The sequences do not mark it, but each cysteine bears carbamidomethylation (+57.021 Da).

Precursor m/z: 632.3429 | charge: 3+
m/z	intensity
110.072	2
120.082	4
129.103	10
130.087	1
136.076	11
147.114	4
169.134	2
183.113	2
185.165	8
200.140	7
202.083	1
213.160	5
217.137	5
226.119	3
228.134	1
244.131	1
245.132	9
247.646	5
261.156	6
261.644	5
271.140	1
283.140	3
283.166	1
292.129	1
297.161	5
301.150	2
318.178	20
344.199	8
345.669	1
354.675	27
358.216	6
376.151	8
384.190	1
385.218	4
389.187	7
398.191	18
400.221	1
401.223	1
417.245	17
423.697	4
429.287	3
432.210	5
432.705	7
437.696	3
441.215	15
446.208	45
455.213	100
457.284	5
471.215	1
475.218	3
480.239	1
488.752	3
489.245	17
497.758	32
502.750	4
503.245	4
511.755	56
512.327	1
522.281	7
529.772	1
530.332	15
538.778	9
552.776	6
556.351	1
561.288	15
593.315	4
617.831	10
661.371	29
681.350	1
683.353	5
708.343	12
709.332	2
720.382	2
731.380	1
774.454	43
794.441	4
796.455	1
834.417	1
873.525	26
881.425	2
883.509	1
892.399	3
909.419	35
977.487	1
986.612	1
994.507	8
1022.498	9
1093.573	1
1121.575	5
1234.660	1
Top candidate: LRDHADSNIVIMLVGNK (prob. 99%)
PTMs: none | Molecular formula: C81H139N25O25S | Theoretical neutral mass: 1894.0095 Da | Share of listed intensity explained: 80% | Backbone bonds with an ion: 14 of 16 | Stretches of unproven order: L1-D3
Interpreted peaks: 110.072 is immonium H, 129.103 is y1-H2O, 130.087 is y1-NH3, 147.114 is y1, 185.165 is internal-IV-CO, 200.140 is internal-NI-CO, 202.083 is internal-SN, 213.160 is internal-IV, 217.137 is internal-IM-CO, 228.134 is internal-NI, 244.131 is y2-NH3, 245.132 is internal-IM, 261.156 is y2, 261.644 is b4^2+, 271.140 is internal-VGN, 297.161 is b5^2+, 301.150 is y3-NH3, 318.178 is y3, 344.199 is internal-VIM, 345.669 is b6-H2O^2+, 354.675 is b6^2+, 358.216 is internal-IML, 385.218 is b3, 389.187 is b7-H2O^2+, 398.191 is b7^2+, 400.221 is y4-NH3, 401.223 is internal-MLVG, 417.245 is y4, 446.208 is b8-H2O^2+, 455.213 is b8^2+, 457.284 is internal-IVIM, 502.750 is b9-H2O^2+, 503.245 is b9-NH3^2+, 511.755 is b9^2+, 522.281 is b4, 530.332 is y5, 552.776 is b10-NH3^2+, 561.288 is b10^2+, 593.315 is b5, 617.831 is b11^2+, 661.371 is y6, 683.353 is b12^2+, 708.343 is b6, 731.380 is b13-NH3^2+, 774.454 is y7, 873.525 is y8, 881.425 is a8, 892.399 is b8-NH3, 909.419 is b8, 986.612 is y9, 994.507 is a9, 1022.498 is b9, 1093.573 is a10, 1121.575 is b10, 1234.660 is b11

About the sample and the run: The sample was prepared from Homo sapiens. Fragmentation type: HCD.